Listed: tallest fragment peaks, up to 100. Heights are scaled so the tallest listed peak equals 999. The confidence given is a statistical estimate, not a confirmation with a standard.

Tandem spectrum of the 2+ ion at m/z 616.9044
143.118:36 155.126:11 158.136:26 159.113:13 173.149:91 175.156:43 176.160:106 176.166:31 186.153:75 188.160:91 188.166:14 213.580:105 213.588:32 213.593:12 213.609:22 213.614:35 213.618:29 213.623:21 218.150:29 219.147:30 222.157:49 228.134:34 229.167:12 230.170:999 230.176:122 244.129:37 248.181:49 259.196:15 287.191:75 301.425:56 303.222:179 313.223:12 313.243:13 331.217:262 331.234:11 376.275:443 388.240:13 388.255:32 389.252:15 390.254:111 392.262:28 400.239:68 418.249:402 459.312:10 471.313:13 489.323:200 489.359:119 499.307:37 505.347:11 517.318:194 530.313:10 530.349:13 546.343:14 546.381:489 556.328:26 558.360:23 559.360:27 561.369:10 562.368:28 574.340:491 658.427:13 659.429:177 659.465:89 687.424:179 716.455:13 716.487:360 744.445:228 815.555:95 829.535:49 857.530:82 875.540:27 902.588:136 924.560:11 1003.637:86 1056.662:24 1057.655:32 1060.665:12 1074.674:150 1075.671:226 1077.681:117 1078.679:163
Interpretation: [TMT6plex]-TSVGIGLK[TMT6plex], high
PTMs: a TMT 6/10/11-plex tag on the N-terminus and a TMT 6/10/11-plex tag on K8 | Mass error: +3.0 ppm | Explained intensity: 70% | Bonds covered: 7 of 7 | Measured neutral mass: 1231.794 Da
Peak identities:
- y1, 376.275
- y2, 489.359
- y3, 546.381
- y4, 659.465
- y5, 716.487
- y6, 815.555
- y7, 902.588
- b1, 331.217
- b2, 418.249
- b3, 517.318
- b4, 574.340
- b5, 687.424
- b6, 744.445
- b7, 857.530
- b2-18, 400.239
- b3-18, 499.307
- b4-18, 556.328
- a1, 303.222
- a2, 390.254
- a3, 489.323
- a4, 546.343
- a5, 659.429
- a6, 716.455
- a7, 829.535
- GIG internal, 228.134
- SVG internal, 244.129
- tag ion, 230.170

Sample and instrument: This one is from Mus musculus. Recorded for this sample: run type: fraction series; material: hippocampus; time: 12 months of age; extract: RIPA-insoluble fraction (8 M urea, 2% SDS); tmt mix: wild type and N40K transgenic; fraction: 25. Digestion: trypsin. The instrument in this experiment was Q Exactive HF; ions were fragmented by HCD.